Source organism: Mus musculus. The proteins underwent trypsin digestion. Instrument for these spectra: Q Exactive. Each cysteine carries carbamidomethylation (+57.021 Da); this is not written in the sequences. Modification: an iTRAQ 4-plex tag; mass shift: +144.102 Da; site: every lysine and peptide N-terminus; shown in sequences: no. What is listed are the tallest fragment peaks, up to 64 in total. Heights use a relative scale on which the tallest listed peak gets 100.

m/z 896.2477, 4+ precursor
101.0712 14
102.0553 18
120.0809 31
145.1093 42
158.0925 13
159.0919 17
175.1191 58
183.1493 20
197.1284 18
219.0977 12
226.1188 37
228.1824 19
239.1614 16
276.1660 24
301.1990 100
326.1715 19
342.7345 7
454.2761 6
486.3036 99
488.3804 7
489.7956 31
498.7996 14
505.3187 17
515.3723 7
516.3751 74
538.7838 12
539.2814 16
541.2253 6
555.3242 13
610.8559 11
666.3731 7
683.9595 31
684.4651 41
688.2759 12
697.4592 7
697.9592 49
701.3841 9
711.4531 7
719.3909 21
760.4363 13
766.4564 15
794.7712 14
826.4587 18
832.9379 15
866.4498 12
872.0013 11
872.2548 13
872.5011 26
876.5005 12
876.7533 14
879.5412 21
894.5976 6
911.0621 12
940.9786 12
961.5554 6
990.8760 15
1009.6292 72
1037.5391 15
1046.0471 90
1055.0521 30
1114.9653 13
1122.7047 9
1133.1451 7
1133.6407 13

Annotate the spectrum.
- 175.12: y1
- 276.17: y2
- 486.30: y4
- 538.78: y9++
- 516.38: b2
- 684.47: b4
- 342.73: b4++
- 894.60: b6
- 1009.63: b7
- 505.32: b7++
- 1122.70: b8
- 697.96: b9++
- 911.06: b13++
- 1133.15: b16++
- 158.09: y1-NH3
- 555.32: y5-H3PO4
- 454.28: y8-H3PO4++
- 489.80: y9-H3PO4++
- 488.38: a2
- 326.17: int PLD
- 711.45: int PLDIK
- 101.07: Imm-Q
- 102.06: Imm-E
- 159.09: Imm-W
- 145.11: whole tag
- 539.28: y9++ iso1
- 1133.64: b16++ iso1

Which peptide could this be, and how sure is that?
VKPAPLDIKPLSEWEELQAPVRS[Phospho]PITR - firm

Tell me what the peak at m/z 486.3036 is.
m/z 486.3036 corresponds to y4, i.e. the last 4 residues (PITR), charge 1+.

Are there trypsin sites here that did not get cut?
Missed cleavages: 1; C-terminal to R22.